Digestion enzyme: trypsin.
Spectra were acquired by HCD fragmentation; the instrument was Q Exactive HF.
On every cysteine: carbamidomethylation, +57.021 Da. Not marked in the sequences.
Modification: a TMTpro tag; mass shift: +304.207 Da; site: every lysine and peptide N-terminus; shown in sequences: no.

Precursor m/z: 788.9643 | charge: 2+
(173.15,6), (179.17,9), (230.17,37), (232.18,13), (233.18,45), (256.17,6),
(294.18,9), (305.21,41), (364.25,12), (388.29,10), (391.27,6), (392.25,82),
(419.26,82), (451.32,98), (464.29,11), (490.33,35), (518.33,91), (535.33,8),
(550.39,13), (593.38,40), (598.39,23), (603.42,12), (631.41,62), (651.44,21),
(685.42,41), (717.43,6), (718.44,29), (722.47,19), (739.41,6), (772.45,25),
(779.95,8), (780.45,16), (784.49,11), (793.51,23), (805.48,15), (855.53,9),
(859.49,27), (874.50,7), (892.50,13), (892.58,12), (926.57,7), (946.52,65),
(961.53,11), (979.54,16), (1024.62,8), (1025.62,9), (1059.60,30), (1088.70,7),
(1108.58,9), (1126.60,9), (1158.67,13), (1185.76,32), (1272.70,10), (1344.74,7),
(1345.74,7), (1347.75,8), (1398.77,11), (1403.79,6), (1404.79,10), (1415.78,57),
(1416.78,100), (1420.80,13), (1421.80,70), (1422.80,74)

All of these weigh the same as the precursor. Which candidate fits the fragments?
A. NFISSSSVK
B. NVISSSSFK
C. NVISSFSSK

Option B: NVISSSSFK.

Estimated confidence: almost certain
What each peak is: 451.32 [y1 +K]; 598.39 [y2 +F]; 685.42 [y3 +S]; 772.45 [y4 +S]; 859.49 [y5 +S]; 946.52 [y6 +S]; 1059.60 [y7 +I]; 1158.67 [y8 +V]; 419.26 [b1 +N]; 518.33 [b2 +V]; 631.41 [b3 +I]; 718.44 [b4 +S]; 805.48 [b5 +S]; 892.50 [b6 +S]; 979.54 [b7 +S]; 1126.60 [b8 +F]; 874.50 [b6-H2O]; 961.53 [b7-H2O]; 391.27 [a1]; 490.33 [a2]; 603.42 [a3]; 779.95 [p-H2O^2+]; 780.45 [p-NH3^2+]; 305.21 [whole tag]